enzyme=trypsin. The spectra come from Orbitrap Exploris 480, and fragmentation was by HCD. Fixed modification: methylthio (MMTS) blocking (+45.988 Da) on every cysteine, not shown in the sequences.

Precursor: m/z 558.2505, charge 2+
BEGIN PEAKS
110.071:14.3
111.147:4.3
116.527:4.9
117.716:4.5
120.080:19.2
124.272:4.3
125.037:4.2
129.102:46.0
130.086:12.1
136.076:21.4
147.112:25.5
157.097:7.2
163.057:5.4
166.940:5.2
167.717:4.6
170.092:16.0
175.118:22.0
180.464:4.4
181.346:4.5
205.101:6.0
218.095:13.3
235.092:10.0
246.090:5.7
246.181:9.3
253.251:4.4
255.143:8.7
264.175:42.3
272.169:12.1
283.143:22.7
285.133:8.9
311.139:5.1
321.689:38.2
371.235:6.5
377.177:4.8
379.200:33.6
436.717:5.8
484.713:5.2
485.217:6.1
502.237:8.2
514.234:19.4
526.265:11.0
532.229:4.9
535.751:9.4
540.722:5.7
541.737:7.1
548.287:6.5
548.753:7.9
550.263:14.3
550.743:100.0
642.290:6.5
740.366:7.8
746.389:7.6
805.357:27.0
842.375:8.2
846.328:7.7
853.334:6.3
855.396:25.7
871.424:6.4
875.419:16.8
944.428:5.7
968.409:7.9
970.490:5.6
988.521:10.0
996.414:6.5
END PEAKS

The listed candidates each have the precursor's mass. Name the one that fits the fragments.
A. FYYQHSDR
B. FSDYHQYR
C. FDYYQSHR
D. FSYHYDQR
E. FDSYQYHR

A. The number of matched b and y ions is 8 for A, 3 for B, 3 for C, 3 for D and 3 for E.

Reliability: 0.99
What each peak is:
175.118  y1
377.177  y3
514.234  y4
642.290  y5
805.357  y6
968.409  y7
484.713  y7++
311.139  b2
283.143  a2
110.071  imm(H)
120.080  imm(F)
136.076  imm(Y)
485.217  y7++ 13C